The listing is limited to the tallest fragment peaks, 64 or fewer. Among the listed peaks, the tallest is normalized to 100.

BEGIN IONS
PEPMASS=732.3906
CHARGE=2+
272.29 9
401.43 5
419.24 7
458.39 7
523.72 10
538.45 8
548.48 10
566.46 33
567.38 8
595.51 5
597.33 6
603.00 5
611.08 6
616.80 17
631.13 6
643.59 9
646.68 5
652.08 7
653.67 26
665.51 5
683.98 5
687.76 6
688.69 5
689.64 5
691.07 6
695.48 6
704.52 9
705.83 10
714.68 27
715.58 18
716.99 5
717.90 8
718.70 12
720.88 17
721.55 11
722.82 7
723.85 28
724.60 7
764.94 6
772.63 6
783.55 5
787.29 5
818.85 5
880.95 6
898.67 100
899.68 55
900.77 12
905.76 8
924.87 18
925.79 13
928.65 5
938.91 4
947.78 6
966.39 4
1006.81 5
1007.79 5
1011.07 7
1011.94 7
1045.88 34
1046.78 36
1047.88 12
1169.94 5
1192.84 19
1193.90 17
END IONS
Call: SALFFPLETWPR (very strong, 99%)
Modifications: none
Calculated mass: 1462.7609 Da
Matched intensity: 46%
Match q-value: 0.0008
Neutral mass: 1462.767 Da
Residues the ladder does not order: S1-A2, L3-F4, P6-E8, W10-R12
Explained peaks: y(3) (458.39); y(7) (898.67); y(8) (1045.88); y(8)^2 (523.72); y(10)^2 (653.67); b(5) (566.46); b(8) (905.76); b(9) (1006.81); y(6)-H2O (783.55); b(5)-H2O (548.48); a(5) (538.45); y(2) or b(3) (272.29); y(9) or b(10) (1192.84); p-H2O^2 (723.85); b(5)+i (567.38); y(7)+i (899.68)

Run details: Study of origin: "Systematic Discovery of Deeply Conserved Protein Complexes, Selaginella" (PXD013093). The biological source of the sample is Selaginella moellendorffii. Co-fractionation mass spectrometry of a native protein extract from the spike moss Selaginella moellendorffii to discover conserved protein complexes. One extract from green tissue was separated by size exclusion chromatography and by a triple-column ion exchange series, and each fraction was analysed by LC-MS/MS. Sample conditions: run type: fraction series; material: green tissue; extract: native protein extract, size exclusion chromatography; fraction: SEC fraction 04. Protease: trypsin. The instrument was Orbitrap Fusion Lumos. The fragment scans are low resolution (about ±0.5 m/z).